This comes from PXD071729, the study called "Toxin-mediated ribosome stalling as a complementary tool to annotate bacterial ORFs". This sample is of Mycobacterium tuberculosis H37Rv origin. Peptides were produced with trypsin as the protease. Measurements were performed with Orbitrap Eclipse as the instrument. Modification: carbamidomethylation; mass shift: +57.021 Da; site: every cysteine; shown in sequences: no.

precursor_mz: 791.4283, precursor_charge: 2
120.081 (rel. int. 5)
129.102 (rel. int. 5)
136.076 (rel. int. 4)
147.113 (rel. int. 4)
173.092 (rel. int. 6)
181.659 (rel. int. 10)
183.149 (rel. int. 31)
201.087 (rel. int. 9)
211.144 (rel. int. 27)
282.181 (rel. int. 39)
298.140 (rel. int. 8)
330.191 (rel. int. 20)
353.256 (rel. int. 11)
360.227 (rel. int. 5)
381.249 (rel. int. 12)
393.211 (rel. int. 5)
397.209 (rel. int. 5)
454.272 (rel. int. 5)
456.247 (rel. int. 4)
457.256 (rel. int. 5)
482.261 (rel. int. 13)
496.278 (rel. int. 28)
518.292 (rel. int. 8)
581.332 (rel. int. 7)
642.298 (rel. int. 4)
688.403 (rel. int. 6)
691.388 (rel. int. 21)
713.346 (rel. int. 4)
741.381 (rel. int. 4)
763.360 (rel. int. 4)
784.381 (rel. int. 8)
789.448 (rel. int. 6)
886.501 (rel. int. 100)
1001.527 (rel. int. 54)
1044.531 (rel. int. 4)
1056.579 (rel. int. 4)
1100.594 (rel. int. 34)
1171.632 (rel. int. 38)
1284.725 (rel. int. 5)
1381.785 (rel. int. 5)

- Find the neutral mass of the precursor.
  A neutral mass of 1580.842 Da follows from (m/z − 1.00728) × 2.

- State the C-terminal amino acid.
  K (lysine).

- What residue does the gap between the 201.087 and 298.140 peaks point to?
  Peak-to-peak difference 97.053; matches proline (P), residue mass 97.053.

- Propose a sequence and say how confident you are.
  {"AEPLAVDPTGLSAAAAK": 0.99}

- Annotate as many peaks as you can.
  y1 147.113; y4 360.227; y6 518.292; y8 688.403; y9 789.448; y10 886.501; y11 1001.527; y12 1100.594; y13 1171.632; y14 1284.725; y15²⁺ 691.388; b2 201.087; b3 298.140; b5 482.261; b6 581.332; y1-H2O 129.102; b4-H2O 393.211; a2 173.092; internal PL-CO 183.149; internal PL 211.144; internal PLA 282.181; internal PLAV 381.249; internal PTGLS 456.247; internal PLAVD 496.278

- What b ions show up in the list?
  b2, b3, b5 and b6.

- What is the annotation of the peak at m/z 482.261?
  The peak at m/z 482.261 is assigned to b5, which represents the first 5 residues (AEPLA), charge 1+.

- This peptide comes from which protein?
  ESX-1 secretion-associated protein EspJ (espJ, P9WJC3), residues 2 to 18.